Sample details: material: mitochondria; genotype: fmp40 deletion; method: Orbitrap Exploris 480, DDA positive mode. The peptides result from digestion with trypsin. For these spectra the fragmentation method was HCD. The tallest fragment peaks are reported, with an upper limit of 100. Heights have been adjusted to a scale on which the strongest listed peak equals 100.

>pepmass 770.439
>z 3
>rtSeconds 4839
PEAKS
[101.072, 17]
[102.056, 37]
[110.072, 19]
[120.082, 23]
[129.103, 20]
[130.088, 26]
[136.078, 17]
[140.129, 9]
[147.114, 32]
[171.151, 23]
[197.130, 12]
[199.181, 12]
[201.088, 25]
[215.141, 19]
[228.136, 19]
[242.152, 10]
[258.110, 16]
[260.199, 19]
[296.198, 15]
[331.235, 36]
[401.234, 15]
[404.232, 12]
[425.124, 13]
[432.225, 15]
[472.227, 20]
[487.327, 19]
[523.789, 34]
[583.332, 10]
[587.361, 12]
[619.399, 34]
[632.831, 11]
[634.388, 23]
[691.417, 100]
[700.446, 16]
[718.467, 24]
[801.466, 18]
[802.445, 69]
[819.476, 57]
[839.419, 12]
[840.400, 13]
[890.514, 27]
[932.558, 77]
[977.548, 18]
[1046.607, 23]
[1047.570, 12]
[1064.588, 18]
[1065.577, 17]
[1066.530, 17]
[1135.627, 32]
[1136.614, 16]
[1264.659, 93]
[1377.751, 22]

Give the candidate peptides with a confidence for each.
VVGLHIVGDSSAEILQGFGVAIK [confident]

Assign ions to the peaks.
imm. Q at 101.072, imm. E at 102.056, imm. H at 110.072, imm. F at 120.082, y1-H2O at 129.103, y1-NH3 at 130.088, y1 at 147.114, a2 at 171.151, internal AE at 201.088, internal GVA at 228.136, internal LQ at 242.152, y2 at 260.199, y3 at 331.235, y5 at 487.327, b11-H2O(2+) at 523.789, b6 at 619.399, b13(2+) at 632.831, y6 at 634.388, y7 at 691.417, b7-H2O at 700.446, b7 at 718.467, y8-NH3 at 802.445, y8 at 819.476, b9 at 890.514, y9 at 932.558, b10 at 977.548, y21-NH3(2+) at 1047.570, b11 at 1064.588, b12 at 1135.627, b13 at 1264.659, b14 at 1377.751

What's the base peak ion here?
The ion observed at m/z 691.417 is y7. It represents the last 7 residues (GFGVAIK), charge 1+.

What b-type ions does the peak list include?
b6, b7, b9, b10, b11, b12, b13 and b14.

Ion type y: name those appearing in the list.
y1, y2, y3, y5, y6, y7, y8 and y9.

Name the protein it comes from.
Glutathione reductase (GLR1, P41921), residues 435 to 457.